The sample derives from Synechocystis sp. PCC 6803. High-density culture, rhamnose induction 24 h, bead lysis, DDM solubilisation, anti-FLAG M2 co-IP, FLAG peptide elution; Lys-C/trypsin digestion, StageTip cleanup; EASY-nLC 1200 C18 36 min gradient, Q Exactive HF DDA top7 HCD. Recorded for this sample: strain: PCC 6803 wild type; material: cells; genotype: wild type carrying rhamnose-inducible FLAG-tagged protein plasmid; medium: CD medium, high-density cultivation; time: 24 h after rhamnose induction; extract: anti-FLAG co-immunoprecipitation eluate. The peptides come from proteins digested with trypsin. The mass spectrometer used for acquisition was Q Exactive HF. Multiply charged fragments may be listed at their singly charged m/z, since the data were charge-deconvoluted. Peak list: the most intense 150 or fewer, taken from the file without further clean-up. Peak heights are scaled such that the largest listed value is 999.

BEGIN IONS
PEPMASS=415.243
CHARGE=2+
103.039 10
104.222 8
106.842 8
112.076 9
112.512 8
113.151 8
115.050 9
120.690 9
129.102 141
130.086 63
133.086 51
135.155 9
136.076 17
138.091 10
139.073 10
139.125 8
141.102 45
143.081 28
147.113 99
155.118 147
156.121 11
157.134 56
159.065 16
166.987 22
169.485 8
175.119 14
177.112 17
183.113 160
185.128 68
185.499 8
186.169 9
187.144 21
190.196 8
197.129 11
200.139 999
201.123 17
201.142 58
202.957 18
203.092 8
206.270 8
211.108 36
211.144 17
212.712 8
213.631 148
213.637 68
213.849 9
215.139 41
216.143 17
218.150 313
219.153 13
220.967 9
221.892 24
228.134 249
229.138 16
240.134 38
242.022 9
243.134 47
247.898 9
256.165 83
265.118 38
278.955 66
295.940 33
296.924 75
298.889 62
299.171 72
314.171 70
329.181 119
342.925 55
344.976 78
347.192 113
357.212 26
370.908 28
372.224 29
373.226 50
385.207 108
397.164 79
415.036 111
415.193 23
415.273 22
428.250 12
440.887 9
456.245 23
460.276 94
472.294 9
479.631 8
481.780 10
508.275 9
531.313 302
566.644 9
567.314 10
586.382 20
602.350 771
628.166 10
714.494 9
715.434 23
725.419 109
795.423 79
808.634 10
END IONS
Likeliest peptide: NLAALEAK - 99%
Calculated monoisotopic mass: 828.4705 Da | Intensity explained: 65% | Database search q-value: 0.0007 | From protein: Membrane-associated protein Vipp1 (vipp1, Q55707) | Measured neutral mass: 828.471 Da | Stretches of unproven order: none
Fragment matches: y1 +K 147.113, y2 +A 218.150, y3 +E 347.192, y4 +L 460.276, y5 +A 531.313, y6 +A 602.350, y7 +L 715.434, b2 +NL 228.134, b3 +A 299.171, y1-H2O 129.102, y1-NH3 130.086, y2-NH3 201.123, y3-H2O 329.181, b2-NH3 211.108, a2 200.139, int. AA 143.081, int. LA-CO 157.134, int. LA 185.128, int. LE-CO 215.139, int. LE 243.134, int. LAA 256.165, int. ALE 314.171, int. AALE 385.207, a2 iso1 201.142, y2 iso1 219.153, b2 iso1 229.138